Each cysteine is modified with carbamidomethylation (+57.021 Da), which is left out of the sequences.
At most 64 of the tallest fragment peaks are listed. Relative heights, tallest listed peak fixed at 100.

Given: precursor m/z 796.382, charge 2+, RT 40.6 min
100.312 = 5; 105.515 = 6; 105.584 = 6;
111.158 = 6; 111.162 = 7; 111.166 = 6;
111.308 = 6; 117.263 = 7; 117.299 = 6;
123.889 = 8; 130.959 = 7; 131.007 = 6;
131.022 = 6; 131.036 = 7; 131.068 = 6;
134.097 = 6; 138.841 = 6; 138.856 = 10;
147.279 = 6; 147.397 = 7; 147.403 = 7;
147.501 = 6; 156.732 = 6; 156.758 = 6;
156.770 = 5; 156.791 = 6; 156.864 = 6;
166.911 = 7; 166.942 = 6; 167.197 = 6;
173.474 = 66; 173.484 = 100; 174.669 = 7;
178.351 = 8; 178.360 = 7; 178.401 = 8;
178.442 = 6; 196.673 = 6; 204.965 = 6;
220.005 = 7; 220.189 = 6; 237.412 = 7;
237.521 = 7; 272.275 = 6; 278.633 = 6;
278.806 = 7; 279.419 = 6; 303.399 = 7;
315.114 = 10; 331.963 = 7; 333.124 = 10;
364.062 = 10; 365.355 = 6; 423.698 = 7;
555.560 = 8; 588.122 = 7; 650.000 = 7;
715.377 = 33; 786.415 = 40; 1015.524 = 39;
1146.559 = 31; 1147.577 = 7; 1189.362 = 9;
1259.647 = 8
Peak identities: b3-18 (315.114), b3 (333.124), y7 (715.377), y8 (786.415), y10 (1015.524), y11 (1146.559), y12 (1259.647)
What it could be:
#1 ATCLMTQAPDAVSAR (fairly high, 90%)
Molecular formula: C64H110N20O23S2
Calculated mass: 1590.7494 Da
Intensity explained: 24%
Protein: Aspartate--tRNA(Asp/Asn) ligase (aspS, Q725Q7)
Location: 577-591
Taxon: Nitratidesulfovibrio vulgaris
Order not shown by the fragments: A1-C3, T6-Q7, P9-R15

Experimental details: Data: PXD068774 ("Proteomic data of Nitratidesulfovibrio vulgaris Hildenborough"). This one is from Nitratidesulfovibrio vulgaris str. Hildenborough. The sample: strain: Hildenborough DSM 644; material: whole cell pellet; treatment: no sulfamethoxazole; dose: 0 µM; medium: hydrogen, acetate, sulfate; time: day 31, late stationary phase; extract: tryptic digest of crude extract. Protease: trypsin. Fragmentation by HCD; spectra measured on Orbitrap Fusion.